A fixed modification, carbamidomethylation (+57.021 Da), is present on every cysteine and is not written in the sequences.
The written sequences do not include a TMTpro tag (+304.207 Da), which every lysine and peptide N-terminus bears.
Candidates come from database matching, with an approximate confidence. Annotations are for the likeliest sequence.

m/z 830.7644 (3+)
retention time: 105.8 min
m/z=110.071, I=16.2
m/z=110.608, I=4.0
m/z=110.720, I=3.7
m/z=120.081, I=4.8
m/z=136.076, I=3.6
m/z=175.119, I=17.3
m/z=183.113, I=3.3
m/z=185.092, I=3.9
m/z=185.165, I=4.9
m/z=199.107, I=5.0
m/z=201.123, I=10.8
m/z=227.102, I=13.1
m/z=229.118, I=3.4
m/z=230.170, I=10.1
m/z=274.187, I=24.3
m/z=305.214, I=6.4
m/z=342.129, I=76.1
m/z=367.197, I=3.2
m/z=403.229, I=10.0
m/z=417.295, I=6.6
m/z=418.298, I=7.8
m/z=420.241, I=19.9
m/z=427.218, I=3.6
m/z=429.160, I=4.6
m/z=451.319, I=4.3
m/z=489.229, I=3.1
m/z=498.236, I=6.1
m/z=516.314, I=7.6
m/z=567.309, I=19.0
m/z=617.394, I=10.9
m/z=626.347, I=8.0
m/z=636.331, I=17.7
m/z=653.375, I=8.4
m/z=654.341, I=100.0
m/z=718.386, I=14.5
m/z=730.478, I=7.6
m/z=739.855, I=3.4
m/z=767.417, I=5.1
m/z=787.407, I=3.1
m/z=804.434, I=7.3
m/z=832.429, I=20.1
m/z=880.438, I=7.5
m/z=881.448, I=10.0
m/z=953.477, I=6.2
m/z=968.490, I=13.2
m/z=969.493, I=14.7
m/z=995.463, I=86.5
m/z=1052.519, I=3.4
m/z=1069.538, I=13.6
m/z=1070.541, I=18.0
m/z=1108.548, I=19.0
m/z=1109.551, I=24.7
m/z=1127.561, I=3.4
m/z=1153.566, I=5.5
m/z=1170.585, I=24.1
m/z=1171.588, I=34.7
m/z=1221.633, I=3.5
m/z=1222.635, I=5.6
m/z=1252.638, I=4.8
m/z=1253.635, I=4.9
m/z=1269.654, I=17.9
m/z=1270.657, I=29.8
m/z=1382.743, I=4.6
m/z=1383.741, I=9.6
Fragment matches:
  175.12 y1
  274.19 y2
  403.23 y3
  516.31 y4
  653.38 y5
  767.42 y6
  968.49 y8
  1069.54 y9
  1170.59 y10
  1269.65 y11
  1382.74 y12
  420.24 b1
  567.31 b2
  654.34 b3
  880.44 b5
  995.46 b6
  1108.55 b7
  1221.63 b8
  1052.52 y9-NH3
  1153.57 y10-NH3
  1252.64 y11-NH3
  953.48 y17-H2O^2+
  636.33 b3-H2O
  626.35 a3
  183.11 internal VT-H2O
  185.09 internal SP
  199.11 internal PE-CO
  201.12 internal VT
  227.10 internal PE
  229.12 internal DI
  342.13 internal PED
  429.16 internal SPED
  110.07 immonium H
  120.08 immonium F
  305.21 tag ion
  969.49 y8 isotope
  1070.54 y9 isotope
  1109.55 b7 isotope
  1171.59 y10 isotope
  1253.64 y11-NH3 isotope
Top hit: DFSPEDIIVTTSNNHIEVR, probability 99%
Formula: C102[13C]7H173N27[15N]2O37
Theoretical neutral mass: 2489.2723 Da
Error: -0.4 ppm
Share of listed intensity explained: 79%
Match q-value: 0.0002
Protein: Heat shock protein beta-7 (HSPB7, Q9UBY9)
Precursor neutral mass: 2489.271 Da

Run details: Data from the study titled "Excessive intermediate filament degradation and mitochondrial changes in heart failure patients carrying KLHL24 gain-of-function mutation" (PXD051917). Derived from Homo sapiens. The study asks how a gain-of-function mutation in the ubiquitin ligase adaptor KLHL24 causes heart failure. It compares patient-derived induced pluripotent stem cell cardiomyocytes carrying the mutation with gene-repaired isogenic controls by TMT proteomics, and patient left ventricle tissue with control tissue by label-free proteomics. Digestion was done with trypsin. Setup: Orbitrap Exploris 480, HCD.